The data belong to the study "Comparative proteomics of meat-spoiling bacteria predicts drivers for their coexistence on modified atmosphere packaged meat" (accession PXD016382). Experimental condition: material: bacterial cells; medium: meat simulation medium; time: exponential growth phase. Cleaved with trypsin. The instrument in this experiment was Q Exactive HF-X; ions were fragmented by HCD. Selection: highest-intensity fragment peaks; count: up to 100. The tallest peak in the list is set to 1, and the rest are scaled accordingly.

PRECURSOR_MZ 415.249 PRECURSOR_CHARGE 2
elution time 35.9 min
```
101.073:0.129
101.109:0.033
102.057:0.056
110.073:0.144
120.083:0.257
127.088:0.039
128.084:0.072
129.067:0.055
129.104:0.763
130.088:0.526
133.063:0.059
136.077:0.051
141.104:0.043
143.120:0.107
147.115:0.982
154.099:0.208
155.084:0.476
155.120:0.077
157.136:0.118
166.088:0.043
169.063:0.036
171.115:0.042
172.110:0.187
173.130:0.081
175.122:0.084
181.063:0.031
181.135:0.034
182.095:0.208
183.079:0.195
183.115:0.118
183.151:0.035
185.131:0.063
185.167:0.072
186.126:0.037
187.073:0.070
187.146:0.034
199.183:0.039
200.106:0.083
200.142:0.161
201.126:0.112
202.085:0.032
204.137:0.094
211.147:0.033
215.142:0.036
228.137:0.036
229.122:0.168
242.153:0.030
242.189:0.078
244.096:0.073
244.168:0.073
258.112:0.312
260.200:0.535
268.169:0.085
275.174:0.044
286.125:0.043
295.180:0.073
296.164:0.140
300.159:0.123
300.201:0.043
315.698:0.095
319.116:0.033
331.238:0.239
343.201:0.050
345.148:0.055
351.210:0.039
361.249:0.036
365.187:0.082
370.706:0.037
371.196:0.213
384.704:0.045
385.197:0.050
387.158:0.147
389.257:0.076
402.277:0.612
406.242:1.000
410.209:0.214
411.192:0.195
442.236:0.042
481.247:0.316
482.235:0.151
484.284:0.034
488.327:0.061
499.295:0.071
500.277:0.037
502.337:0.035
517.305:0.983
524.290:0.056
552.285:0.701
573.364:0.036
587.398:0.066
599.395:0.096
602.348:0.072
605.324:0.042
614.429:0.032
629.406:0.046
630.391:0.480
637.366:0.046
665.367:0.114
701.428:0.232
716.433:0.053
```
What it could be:
1. QALDAALK	0.98
Calculated mass: 828.4705 Da
Share of listed intensity explained: 70%
Backbone bonds with an ion: 7 of 7
Order not shown by the fragments: none
Matched peaks: 101.073 a1, 101.109 imm(K), 129.104 y1-H2O, 130.088 y1-NH3, 147.115 y1, 157.136 int AL-CO, 172.110 a2, 182.095 b2-H2O, 183.079 b2-NH3, 185.131 int AL, 187.073 int DA, 200.106 b2, 201.126 int LD-CO, 229.122 int LD, 242.189 y2-H2O, 258.112 int DAA, 260.200 y2, 295.180 b3-H2O, 296.164 b3-NH3, 300.159 int ALD, 315.698 y6++, 331.238 y3, 371.196 int ALDA, 402.277 y4, 406.242 parent-H2O++, 410.209 b4-H2O, 411.192 b4-NH3, 481.247 b5-H2O, 482.235 b5-NH3, 499.295 y5-H2O, 500.277 y5-NH3, 517.305 y5, 552.285 b6-H2O, 630.391 y6, 665.367 b7-H2O, 701.428 y7